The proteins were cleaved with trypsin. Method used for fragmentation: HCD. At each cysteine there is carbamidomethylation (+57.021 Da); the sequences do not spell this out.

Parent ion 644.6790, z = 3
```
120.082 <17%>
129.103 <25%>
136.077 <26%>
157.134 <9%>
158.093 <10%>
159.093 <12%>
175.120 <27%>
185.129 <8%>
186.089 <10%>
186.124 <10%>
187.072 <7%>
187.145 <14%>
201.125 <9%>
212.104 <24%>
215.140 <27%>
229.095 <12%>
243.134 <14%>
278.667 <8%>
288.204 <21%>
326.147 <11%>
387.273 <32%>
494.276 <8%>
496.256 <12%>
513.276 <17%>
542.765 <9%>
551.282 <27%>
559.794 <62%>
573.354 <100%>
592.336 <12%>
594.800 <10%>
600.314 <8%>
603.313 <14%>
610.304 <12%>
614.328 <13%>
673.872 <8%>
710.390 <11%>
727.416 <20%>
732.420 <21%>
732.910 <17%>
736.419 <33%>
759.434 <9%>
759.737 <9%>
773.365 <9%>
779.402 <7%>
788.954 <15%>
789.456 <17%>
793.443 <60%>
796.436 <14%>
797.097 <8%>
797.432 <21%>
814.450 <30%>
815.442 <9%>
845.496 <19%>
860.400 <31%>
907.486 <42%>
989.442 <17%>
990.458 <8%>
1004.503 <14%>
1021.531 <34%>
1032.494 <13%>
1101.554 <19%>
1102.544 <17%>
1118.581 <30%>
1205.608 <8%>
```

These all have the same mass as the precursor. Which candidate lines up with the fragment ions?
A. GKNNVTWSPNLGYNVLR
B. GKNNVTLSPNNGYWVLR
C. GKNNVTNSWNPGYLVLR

Option B: GKNNVTLSPNNGYWVLR. Counting the matched b and y ions gives 7 for A, 17 for B and 7 for C.

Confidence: 98%
Peak assignments: 573.354 -> y4 | 559.794 -> y9²⁺ | 793.443 -> y6 | 907.486 -> y7 | 1021.531 -> y8 | 736.419 -> y5 | 387.273 -> y3 | 1118.581 -> y9 | 814.450 -> b8 | 551.282 -> y9-NH3²⁺ | 175.120 -> y1 | 215.140 -> internal TL | 136.077 -> Imm-Y | 212.104 -> internal PN | 288.204 -> y2 | 727.416 -> b7 | 1101.554 -> y9-NH3 | 513.276 -> b5 | 603.313 -> y10²⁺ | 187.145 -> internal TL-CO | 796.436 -> b8-H2O | 1004.503 -> y8-NH3 | 614.328 -> b6 | 496.256 -> b5-NH3 | 159.093 -> Imm-W | 229.095 -> internal NN | 710.390 -> b7-NH3 | 326.147 -> internal PNN | 186.124 -> b2 | 594.800 -> y10-NH3²⁺ | 158.093 -> y1-NH3 | 201.125 -> internal VT | 278.667 -> y4-NH3²⁺ | 1205.608 -> y10